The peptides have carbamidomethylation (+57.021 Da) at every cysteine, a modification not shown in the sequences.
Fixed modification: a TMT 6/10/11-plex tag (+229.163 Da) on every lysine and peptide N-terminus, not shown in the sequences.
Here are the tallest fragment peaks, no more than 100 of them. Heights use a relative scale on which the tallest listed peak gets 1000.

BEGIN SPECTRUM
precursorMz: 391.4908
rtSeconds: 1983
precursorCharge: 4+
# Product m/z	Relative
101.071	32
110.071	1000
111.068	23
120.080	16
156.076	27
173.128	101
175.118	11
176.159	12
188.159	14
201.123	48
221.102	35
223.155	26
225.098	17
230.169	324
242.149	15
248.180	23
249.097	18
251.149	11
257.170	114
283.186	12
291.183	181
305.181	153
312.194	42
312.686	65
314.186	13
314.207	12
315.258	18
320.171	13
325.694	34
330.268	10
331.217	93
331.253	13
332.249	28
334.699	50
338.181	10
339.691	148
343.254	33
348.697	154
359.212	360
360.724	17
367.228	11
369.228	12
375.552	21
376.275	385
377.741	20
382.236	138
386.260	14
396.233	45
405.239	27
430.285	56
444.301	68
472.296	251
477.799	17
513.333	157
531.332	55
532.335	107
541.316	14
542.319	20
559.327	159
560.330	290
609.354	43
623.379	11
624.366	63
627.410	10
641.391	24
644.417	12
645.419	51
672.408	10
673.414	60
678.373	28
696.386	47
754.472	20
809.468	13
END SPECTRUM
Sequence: EHLISLQHK (prob. 0.50); alternatively EHLISLHQK (prob. 0.15); alternatively EHLSILHQK (prob. 0.05)
The peaks leave doubt about the order of one residue pair.
Measured neutral mass: 1561.934 Da
Marked peaks, taking the likeliest candidate: y1 = 376.28, y2 = 513.33, y2^2 = 257.17, y3 = 641.39, y4 = 754.47, y4^2 = 377.74, y6^2 = 477.80, b1 = 359.21, b3 = 609.35, b3^2 = 305.18, b5 = 809.47, b5^2 = 405.24, y3-H2O = 623.38, y3-NH3 = 624.37, y3-NH3^2 = 312.69, y4-NH3^2 = 369.23, b5-H2O^2 = 396.23, a1 = 331.22, IS-CO internal = 173.13, IS internal = 201.12, HL-CO internal = 223.16, LQ internal = 242.15, HL internal = 251.15, LIS internal = 314.21, immonium Q = 101.07, immonium H = 110.07, cleaved tag = 230.17

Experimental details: The analysed material came from Felis catus. Enzyme used for proteolysis: trypsin. Instrument: Orbitrap Fusion Lumos.